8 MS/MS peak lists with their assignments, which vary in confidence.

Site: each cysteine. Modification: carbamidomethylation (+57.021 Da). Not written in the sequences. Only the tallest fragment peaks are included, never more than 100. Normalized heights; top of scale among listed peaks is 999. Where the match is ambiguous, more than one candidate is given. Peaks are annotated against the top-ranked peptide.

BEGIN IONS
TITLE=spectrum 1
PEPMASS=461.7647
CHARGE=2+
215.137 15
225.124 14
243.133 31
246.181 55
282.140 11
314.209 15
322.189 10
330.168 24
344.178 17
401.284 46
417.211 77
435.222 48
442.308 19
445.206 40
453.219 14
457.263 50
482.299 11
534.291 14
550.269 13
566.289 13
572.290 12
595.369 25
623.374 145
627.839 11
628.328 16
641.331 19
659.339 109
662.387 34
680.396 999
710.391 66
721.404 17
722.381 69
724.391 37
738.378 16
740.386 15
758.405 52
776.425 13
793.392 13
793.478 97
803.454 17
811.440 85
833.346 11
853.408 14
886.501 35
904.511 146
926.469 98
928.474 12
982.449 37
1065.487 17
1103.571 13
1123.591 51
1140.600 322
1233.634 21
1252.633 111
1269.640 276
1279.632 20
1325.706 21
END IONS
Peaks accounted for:
246.181	y2+ +VK
623.374	y4+ +YK[hydroxyisobutyryl]
680.396	y5+ +G
793.478	y6+ +L
243.133	b2+ +EL
225.124	b2-H2O+
445.206	b4-H2O+
659.339	b5-H2O+
758.405	b6-H2O+
215.137	a2+
314.209	int(K[hydroxyisobutyryl]V)
435.222	int(GYK[hydroxyisobutyryl])
534.291	int(GYK[hydroxyisobutyryl]V)
Suggested sequence: ELGYK[hydroxyisobutyryl]VK - good, 90%
Calculated monoisotopic mass: 921.5171 Da | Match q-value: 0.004 | Residues the ladder does not order: Y4-K5, V6-K7

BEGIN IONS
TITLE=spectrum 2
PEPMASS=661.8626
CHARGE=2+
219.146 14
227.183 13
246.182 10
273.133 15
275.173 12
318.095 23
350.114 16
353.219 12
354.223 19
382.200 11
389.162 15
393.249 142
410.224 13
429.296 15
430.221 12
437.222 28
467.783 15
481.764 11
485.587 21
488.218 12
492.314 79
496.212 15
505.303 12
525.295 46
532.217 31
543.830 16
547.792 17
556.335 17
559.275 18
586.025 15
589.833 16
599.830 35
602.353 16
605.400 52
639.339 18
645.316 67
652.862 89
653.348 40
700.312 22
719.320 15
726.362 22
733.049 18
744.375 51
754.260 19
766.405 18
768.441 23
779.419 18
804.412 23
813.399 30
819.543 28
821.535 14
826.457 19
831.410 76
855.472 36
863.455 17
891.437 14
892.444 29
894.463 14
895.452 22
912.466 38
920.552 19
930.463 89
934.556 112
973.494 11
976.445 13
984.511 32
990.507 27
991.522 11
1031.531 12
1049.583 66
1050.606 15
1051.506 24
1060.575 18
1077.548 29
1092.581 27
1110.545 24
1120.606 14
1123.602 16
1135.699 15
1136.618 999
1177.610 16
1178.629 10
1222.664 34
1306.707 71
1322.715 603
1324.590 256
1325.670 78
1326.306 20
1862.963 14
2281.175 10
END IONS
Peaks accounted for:
246.182	y2+ +VK
393.249	y3+ +F
492.314	y4+ +V
605.400	y5+ +L
819.543	y6+ +K[hydroxyisobutyryl]
934.556	y7+ +D
467.783	y7++
1049.583	y8+ +D
525.295	y8++
1136.618	y9+ +S
389.162	b4+
831.410	b7+ +DK[hydroxyisobutyryl]L
930.463	b8+ +V
1077.548	b9+ +F
700.312	b6-H2O+
813.399	b7-H2O+
912.466	b8-H2O+
652.862	precursor-H2O++
653.348	precursor-NH3++
1322.715	precursor+
Suggested sequence: SVSDDK[hydroxyisobutyryl]LVFVK - good, 90%
Calculated monoisotopic mass: 1321.7129 Da | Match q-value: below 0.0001 | Residues the ladder does not order: S1-V2, V10-K11

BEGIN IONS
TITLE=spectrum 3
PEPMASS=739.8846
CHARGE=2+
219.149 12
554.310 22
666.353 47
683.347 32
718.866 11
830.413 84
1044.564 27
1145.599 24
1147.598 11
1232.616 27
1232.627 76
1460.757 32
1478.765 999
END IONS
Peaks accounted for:
554.310	y4+
683.347	y5+ +E
830.413	y6+ +F
1145.599	y8+ +TK[hydroxyisobutyryl]
1232.627	y9+ +S
666.353	y10++ +V
219.149	a2+
1478.765	precursor+
Suggested sequence: FVSTK[hydroxyisobutyryl]FEHLER - good, 90%
Calculated monoisotopic mass: 1477.7565 Da | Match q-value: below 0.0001 | Residues the ladder does not order: T4-K5, H8-R11

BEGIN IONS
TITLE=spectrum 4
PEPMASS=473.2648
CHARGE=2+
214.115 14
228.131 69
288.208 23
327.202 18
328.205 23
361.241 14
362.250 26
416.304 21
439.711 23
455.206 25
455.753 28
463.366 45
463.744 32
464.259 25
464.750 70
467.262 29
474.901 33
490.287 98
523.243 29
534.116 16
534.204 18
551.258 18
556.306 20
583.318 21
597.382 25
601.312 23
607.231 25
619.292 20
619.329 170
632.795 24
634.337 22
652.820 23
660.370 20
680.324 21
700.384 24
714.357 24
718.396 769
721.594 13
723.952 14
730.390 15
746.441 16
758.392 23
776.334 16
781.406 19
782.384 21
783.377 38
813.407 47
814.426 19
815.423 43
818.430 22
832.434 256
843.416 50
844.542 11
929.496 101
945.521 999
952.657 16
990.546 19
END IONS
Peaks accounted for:
361.241	y2+ +K[hydroxyisobutyryl]K
490.287	y3+ +E
619.329	y4+ +E
718.396	y5+ +V
832.434	y6+ +N
228.131	b2+ +LN
327.202	b3+ +V
601.312	y4-H2O+
700.384	y5-H2O+
814.426	y6-H2O+
781.406	b6-H2O+
782.384	b6-NH3+
464.259	precursor-H2O++
464.750	precursor-NH3++
945.521	precursor+
Suggested sequence: LNVEEK[hydroxyisobutyryl]K - good, 90%
Calculated monoisotopic mass: 944.5179 Da | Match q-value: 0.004 | Residues the ladder does not order: K6-K7

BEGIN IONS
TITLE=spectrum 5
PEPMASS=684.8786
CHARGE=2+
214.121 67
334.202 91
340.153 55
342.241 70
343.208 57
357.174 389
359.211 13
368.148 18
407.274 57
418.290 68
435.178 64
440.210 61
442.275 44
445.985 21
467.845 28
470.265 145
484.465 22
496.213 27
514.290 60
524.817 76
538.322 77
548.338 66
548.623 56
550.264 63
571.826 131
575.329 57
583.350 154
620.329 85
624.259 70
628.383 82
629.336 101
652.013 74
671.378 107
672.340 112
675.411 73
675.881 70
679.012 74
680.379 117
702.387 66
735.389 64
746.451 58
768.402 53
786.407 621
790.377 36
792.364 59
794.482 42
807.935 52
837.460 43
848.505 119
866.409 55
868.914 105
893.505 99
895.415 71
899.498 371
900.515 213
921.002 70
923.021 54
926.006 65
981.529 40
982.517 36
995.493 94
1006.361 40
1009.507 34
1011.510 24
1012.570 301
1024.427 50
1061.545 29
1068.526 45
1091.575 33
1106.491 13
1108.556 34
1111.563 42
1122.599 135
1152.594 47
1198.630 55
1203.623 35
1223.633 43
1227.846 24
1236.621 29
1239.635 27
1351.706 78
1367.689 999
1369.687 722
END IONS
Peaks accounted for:
671.378	y4+
786.407	y5+ +D
899.498	y6+ +I
1012.570	y7+ +L
357.174	b3+ +LDQ
470.265	b4+ +L
583.350	b5+ +I
768.402	y5-H2O+
1122.599	y8-H2O+
340.153	b3-NH3+
675.881	precursor-H2O++
Suggested sequence: LDQLIDFYK[hydroxyisobutyryl]K - speculative, 30%; or LDQLIDFYKK[hydroxyisobutyryl] - speculative, 5%; or anything else - fair, 65%

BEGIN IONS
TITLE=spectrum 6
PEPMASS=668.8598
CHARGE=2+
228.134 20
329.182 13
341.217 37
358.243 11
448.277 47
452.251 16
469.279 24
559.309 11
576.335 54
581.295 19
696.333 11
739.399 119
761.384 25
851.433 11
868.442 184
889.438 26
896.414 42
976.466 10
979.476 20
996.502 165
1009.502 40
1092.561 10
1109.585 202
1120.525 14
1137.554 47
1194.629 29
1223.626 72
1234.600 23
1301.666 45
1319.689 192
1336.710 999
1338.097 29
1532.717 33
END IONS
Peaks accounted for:
448.277	y3+ +SK[hydroxyisobutyryl]K
576.335	y4+ +Q
739.399	y5+ +Y
868.442	y6+ +E
996.502	y7+ +Q
1109.585	y8+ +L
1223.626	y9+ +N
228.134	b2+ +LN
341.217	b3+ +L
469.279	b4+ +Q
761.384	b6+ +EY
889.438	b7+ +Q
976.466	b8+ +S
559.309	y4-NH3+
979.476	y7-NH3+
1092.561	y8-NH3+
452.251	b4-NH3+
581.295	b5-NH3+
1336.710	precursor+
Suggested sequence: LNLQEYQSK[hydroxyisobutyryl]K - good, 90%
Calculated monoisotopic mass: 1335.7034 Da | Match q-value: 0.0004 | Termini: one end was not made by the enzyme | Residues the ladder does not order: K9-K10

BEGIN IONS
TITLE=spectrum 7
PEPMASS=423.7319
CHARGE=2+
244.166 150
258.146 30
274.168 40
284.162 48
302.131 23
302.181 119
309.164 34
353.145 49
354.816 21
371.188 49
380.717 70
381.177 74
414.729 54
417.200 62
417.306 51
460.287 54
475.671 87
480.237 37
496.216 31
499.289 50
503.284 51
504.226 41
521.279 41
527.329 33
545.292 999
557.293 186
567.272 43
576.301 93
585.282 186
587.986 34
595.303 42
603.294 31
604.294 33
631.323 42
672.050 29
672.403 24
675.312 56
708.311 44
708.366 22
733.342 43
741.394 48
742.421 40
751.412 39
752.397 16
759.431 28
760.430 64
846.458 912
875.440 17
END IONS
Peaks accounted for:
244.166	y2+ +PK
545.292	y5+ +DSV
759.431	y6+ +K[hydroxyisobutyryl]
417.200	b3+ +SK[hydroxyisobutyryl]D
504.226	b4+ +S
603.294	b5+ +V
284.162	b2-H2O+
585.282	b5-H2O+
414.729	precursor-H2O++
846.458	precursor+
Suggested sequence: SK[hydroxyisobutyryl]DSVPK - good, 90%
Calculated monoisotopic mass: 845.4494 Da | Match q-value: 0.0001 | Residues the ladder does not order: P6-K7

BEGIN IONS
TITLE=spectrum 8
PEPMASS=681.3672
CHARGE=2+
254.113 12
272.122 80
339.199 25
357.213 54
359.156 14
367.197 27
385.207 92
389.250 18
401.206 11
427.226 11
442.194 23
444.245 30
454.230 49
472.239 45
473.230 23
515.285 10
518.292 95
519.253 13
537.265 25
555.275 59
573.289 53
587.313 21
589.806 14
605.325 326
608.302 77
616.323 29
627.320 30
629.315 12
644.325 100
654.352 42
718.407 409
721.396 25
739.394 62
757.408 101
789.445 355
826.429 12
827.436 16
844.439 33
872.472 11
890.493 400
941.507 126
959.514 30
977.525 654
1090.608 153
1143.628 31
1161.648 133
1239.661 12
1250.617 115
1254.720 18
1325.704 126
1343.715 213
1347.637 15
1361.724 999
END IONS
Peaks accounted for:
389.250	y2+ +K[hydroxyisobutyryl]R
518.292	y3+ +E
605.325	y4+ +S
718.407	y5+ +L
789.445	y6+ +A
890.493	y7+ +T
977.525	y8+ +S
1090.608	y9+ +L
1161.648	y10+ +A
272.122	b3+ +EAA
385.207	b4+ +L
472.239	b5+ +S
573.289	b6+ +T
644.325	b7+ +A
757.408	b8+ +L
844.439	b9+ +S
587.313	y4-H2O+
959.514	y8-H2O+
1143.628	y10-H2O+
254.113	b3-H2O+
367.197	b4-H2O+
454.230	b5-H2O+
555.275	b6-H2O+
739.394	b8-H2O+
826.429	b9-H2O+
357.213	a4+
444.245	a5+
1361.724	precursor+
401.206	int(ALSE)
Suggested sequence: EAALSTALSEK[hydroxyisobutyryl]R - good, 90%
Calculated monoisotopic mass: 1360.7198 Da | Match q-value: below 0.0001 | Residues the ladder does not order: E1-A2, K11-R12

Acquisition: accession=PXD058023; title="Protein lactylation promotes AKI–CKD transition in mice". Species sampled: Mus musculus. Digestion of the proteins employed trypsin. Instrument of acquisition: timsTOF Pro. Peaks come from MaxQuant's processed lists, in which most multiply charged fragments are given as 1+.